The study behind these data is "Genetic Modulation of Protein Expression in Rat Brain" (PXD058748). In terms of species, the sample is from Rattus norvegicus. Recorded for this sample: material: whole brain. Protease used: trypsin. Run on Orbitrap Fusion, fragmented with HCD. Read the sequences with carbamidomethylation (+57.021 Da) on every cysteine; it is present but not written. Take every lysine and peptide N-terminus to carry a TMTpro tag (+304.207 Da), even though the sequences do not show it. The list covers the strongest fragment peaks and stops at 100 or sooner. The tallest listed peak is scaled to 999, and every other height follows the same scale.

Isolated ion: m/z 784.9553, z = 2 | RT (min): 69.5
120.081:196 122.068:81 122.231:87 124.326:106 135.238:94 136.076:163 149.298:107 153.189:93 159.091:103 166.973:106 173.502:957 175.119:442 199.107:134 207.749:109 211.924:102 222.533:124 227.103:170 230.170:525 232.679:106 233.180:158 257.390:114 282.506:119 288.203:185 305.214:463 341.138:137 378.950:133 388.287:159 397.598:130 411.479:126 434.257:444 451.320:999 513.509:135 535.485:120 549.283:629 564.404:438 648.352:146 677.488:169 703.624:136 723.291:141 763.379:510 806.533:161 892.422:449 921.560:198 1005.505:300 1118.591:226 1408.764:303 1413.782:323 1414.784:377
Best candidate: EDVDELLK
How sure: 99%
Molecular formula: C57[13C]14H119N11[15N]4O23; Calculated mass: 1567.8954 Da; Intensity explained: 44%; Observed mass: 1567.896 Da
Ions assigned: 305.214 whole tag, 434.257 b1, 451.320 y1, 549.283 b2, 564.404 y2, 648.352 b3, 677.488 y3, 763.379 b4, 806.533 y4, 892.422 b5, 921.560 y5, 1005.505 b6, 1118.591 b7